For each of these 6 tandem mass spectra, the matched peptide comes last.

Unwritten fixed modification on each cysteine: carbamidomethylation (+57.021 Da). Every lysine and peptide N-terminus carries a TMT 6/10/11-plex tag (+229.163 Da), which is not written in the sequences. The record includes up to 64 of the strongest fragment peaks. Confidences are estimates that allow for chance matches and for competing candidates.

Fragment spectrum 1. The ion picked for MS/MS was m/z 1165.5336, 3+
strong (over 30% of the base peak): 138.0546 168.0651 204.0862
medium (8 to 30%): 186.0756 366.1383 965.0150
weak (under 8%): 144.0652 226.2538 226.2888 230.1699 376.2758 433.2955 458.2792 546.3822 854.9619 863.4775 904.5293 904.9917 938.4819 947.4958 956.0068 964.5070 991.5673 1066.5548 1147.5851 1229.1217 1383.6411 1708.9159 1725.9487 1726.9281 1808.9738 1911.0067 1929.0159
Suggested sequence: LDNYSTQELGK, glycosylated (about 1769 Da of glycan, composition uncertain) (confidence 90%)
Assignments: ox HexNAc fragment at 138.0546 | ox HexNAc fragment at 144.0652 | ox HexNAc-2H2O at 168.0651 | ox HexNAc-H2O at 186.0756 | ox HexNAc at 204.0862 | intact tag at 230.1699 | ox HexHexNAc at 366.1383 | y1 at 376.2758 | y2 at 433.2955 | b2 at 458.2792 | y3 at 546.3822 | Y0^2 at 863.4775 | y6 at 904.5293 | Y1^2 at 965.0150 | y7 at 991.5673 | Y2^2 at 1066.5548 | Y3^2 at 1147.5851 | Y0 at 1725.9487 | Y1 at 1929.0159

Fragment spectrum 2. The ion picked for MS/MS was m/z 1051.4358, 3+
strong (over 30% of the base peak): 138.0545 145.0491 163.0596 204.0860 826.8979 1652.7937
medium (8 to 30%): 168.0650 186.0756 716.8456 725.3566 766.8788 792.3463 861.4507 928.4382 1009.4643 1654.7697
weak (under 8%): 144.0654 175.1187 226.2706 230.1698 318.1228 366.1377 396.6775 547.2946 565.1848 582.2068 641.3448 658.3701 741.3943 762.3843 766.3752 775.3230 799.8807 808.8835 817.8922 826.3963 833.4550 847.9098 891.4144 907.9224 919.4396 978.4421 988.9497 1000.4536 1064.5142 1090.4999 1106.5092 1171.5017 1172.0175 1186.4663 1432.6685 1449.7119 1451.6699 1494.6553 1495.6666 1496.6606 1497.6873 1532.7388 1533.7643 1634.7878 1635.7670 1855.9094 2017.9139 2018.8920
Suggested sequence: N[+1702.5813]QSVPLSCCR (confidence 90%)
Assignments: ox HexNAc fragment at 138.0545 | ox HexNAc fragment at 144.0654 | ox HexNAc-2H2O at 168.0650 | y1 at 175.1187 | ox HexNAc-H2O at 186.0756 | ox HexNAc at 204.0860 | intact tag at 230.1698 | y2-NH3 at 318.1228 | ox HexHexNAc at 366.1377 | y6^2 at 396.6775 | y4-NH3 at 565.1848 | y4 at 582.2068 | b4-NH3 at 641.3448 | b4 at 658.3701 | Y0^2 at 725.3566 | y6-NH3 at 775.3230 | y6 at 792.3463 | Y1^2 at 826.8979 | y7 at 891.4144 | Y2^2 at 928.4382 | y8 at 978.4421 | Y3^2 at 1009.4643 | Y4^2 at 1090.4999 | y9 at 1106.5092 | Y0 at 1449.7119 | Y1 at 1652.7937 | Y3 at 2017.9139

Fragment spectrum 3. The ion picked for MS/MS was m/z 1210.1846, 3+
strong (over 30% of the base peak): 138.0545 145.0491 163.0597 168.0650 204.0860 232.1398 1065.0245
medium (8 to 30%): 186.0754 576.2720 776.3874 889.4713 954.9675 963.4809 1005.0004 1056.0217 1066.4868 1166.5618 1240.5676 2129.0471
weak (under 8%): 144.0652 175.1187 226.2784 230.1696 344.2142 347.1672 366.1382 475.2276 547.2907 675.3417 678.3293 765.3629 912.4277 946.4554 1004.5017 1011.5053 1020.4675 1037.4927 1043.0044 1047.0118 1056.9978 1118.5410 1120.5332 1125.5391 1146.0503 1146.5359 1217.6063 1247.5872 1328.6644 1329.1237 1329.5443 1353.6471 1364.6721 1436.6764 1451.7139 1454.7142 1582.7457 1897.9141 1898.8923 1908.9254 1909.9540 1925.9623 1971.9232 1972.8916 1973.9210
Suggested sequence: N[+1702.5813]MSFVNDLTVTQDGR (confidence 90%)
Assignments: ox HexNAc fragment at 138.0545 | ox HexNAc fragment at 144.0652 | ox HexNAc-2H2O at 168.0650 | y1 at 175.1187 | ox HexNAc-H2O at 186.0754 | ox HexNAc at 204.0860 | intact tag at 230.1696 | y2 at 232.1398 | b1 at 344.2142 | y3 at 347.1672 | ox HexHexNAc at 366.1382 | y4 at 475.2276 | y5 at 576.2720 | y6 at 675.3417 | y7 at 776.3874 | y8 at 889.4713 | Y0^2 at 963.4809 | y9 at 1004.5017 | b7-NH3 at 1020.4675 | b7 at 1037.4927 | Y1^2 at 1065.0245 | y10 at 1118.5410 | Y2^2 at 1166.5618 | y11 at 1217.6063 | Y3^2 at 1247.5872 | y12 at 1364.6721 | y14 at 1582.7457 | Y0 at 1925.9623 | Y1 at 2129.0471

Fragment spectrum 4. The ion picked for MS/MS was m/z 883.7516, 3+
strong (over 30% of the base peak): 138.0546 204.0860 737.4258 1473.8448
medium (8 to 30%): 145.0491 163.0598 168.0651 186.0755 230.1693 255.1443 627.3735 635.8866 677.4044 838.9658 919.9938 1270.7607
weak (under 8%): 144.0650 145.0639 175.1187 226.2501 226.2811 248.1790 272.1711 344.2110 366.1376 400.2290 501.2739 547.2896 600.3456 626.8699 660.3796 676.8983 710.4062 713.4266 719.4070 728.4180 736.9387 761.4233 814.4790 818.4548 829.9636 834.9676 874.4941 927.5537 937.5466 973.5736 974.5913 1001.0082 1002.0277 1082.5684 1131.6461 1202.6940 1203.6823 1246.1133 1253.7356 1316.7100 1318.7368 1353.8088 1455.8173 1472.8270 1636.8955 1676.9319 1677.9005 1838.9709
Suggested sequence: N[+1378.4757]ITIVTGAPR (confidence 90%)
Assignments: ox HexNAc fragment at 138.0546 | ox HexNAc fragment at 144.0650 | ox HexNAc-2H2O at 168.0651 | y1 at 175.1187 | ox HexNAc-H2O at 186.0755 | ox HexNAc at 204.0860 | intact tag at 230.1693 | y2-NH3 at 255.1443 | y2 at 272.1711 | b1 at 344.2110 | ox HexHexNAc at 366.1376 | y4 at 400.2290 | y5 at 501.2739 | y6 at 600.3456 | Y0^2 at 635.8866 | y7 at 713.4266 | Y1^2 at 737.4258 | y8 at 814.4790 | Y2^2 at 838.9658 | Y3^2 at 919.9938 | y9 at 927.5537 | Y4^2 at 1001.0082 | Y0 at 1270.7607 | Y1 at 1473.8448 | Y2 at 1676.9319 | Y3 at 1838.9709

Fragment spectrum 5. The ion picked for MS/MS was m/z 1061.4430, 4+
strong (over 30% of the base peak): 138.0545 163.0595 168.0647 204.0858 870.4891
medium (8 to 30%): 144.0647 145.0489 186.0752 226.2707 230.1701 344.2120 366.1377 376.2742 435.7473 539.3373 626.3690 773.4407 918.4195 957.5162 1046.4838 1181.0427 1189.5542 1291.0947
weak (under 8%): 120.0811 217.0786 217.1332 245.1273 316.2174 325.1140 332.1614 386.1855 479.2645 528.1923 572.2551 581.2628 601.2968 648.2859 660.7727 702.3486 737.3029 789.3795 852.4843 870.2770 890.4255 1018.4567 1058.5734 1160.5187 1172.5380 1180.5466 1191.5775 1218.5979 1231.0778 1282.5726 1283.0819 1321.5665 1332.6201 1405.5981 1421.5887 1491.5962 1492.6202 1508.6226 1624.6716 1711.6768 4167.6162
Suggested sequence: NPCTSEQN[+1864.6342]CTSPFSYK (confidence 90%)
Assignments: immonium F at 120.0811 | ox HexNAc fragment at 138.0545 | ox HexNAc fragment at 144.0647 | ox HexNAc-2H2O at 168.0647 | ox HexNAc-H2O at 186.0752 | ox HexNAc at 204.0858 | internal PF-CO at 217.1332 | intact tag at 230.1701 | internal PF at 245.1273 | a1 at 316.2174 | internal SPF at 332.1614 | b1 at 344.2120 | ox HexHexNAc at 366.1377 | y1 at 376.2742 | y5^2 at 435.7473 | y6^2 at 479.2645 | ox Hex2HexNAc at 528.1923 | y2 at 539.3373 | b3 at 601.2968 | y3 at 626.3690 | b4 at 702.3486 | y4 at 773.4407 | b5 at 789.3795 | y5-H2O at 852.4843 | y5 at 870.4891 | a6 at 890.4255 | b6 at 918.4195 | y6 at 957.5162 | b7 at 1046.4838 | y7 at 1058.5734 | b8 at 1160.5187 | Y0^2 at 1189.5542 | y8 at 1218.5979 | Y1^2 at 1291.0947 | y9 at 1332.6201 | b10 at 1421.5887 | b11-NH3 at 1491.5962 | b11 at 1508.6226

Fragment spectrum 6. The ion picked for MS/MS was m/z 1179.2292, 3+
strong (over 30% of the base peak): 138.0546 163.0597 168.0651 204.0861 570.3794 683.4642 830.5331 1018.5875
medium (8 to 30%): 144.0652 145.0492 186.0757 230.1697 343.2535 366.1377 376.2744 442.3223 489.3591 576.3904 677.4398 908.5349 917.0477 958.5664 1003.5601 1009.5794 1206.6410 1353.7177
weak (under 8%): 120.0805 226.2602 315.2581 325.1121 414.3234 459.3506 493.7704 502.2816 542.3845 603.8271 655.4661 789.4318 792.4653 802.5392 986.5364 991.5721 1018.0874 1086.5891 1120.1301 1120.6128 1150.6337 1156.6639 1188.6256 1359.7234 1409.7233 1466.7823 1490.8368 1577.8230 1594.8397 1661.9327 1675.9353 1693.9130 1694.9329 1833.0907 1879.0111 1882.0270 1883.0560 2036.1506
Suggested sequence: LVQLFPN[+1702.5813]DTSLK (confidence 90%)
Assignments: immonium F at 120.0805 | ox HexNAc fragment at 138.0546 | ox HexNAc fragment at 144.0652 | ox HexNAc-2H2O at 168.0651 | ox HexNAc-H2O at 186.0757 | ox HexNAc at 204.0861 | intact tag at 230.1697 | a1 at 315.2581 | b1 at 343.2535 | ox HexHexNAc at 366.1377 | y1 at 376.2744 | a2 at 414.3234 | b2 at 442.3223 | y2 at 489.3591 | y7-NH3^2 at 493.7704 | y7^2 at 502.2816 | a3 at 542.3845 | b3 at 570.3794 | y3 at 576.3904 | a4 at 655.4661 | y4 at 677.4398 | b4 at 683.4642 | y5 at 792.4653 | a5 at 802.5392 | b5 at 830.5331 | Y0^2 at 917.0477 | y7-NH3 at 986.5364 | y7 at 1003.5601 | Y1^2 at 1018.5875 | Y2^2 at 1120.1301 | y8 at 1150.6337 | b8 at 1156.6639 | y11 at 1490.8368 | Y0 at 1833.0907 | Y1 at 2036.1506

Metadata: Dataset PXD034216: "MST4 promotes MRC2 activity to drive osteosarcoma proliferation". The specimen is from Homo sapiens. The sample: strain: SaOS-2; material: osteosarcoma cells; tmt mix: MST4 overexpression and empty vector control, three replicates each. Proteins were digested with trypsin. Fragmentation: HCD; instrument: Orbitrap Fusion.